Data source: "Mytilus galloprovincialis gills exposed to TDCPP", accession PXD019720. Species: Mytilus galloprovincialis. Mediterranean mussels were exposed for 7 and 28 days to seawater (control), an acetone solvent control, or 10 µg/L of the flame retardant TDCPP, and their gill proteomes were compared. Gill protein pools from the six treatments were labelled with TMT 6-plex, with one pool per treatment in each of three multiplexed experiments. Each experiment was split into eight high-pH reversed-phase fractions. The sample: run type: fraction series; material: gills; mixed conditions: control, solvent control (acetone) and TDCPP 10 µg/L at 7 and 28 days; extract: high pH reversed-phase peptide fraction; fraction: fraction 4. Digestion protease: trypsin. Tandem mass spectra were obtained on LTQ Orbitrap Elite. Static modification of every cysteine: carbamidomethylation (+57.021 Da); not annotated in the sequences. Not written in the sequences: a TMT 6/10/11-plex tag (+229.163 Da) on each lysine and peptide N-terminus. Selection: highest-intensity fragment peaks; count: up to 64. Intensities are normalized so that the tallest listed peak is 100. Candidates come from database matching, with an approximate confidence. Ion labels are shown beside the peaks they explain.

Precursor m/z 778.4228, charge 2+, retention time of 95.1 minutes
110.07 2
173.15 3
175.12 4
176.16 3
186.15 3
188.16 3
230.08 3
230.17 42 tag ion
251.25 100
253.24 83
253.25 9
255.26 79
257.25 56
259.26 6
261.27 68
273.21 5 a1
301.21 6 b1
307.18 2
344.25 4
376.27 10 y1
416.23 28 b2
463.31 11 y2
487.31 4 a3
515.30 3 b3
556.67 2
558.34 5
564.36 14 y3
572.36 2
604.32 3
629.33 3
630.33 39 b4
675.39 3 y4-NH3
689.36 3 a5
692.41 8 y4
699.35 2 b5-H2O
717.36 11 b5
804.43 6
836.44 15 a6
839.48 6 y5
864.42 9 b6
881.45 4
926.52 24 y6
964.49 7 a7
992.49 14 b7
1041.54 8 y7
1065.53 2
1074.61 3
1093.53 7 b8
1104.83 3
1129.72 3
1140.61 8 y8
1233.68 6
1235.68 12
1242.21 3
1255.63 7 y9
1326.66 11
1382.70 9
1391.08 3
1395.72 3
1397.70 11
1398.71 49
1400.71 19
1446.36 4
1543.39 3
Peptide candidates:
  ADVDSFQTSK (0.99)
Elemental formula: C62[13C]8H112N14[15N]2O23
Error: +1.0 ppm
Intensity explained: 33%
Backbone bonds with an ion: 9 of 9
Organism: Mytilus galloprovincialis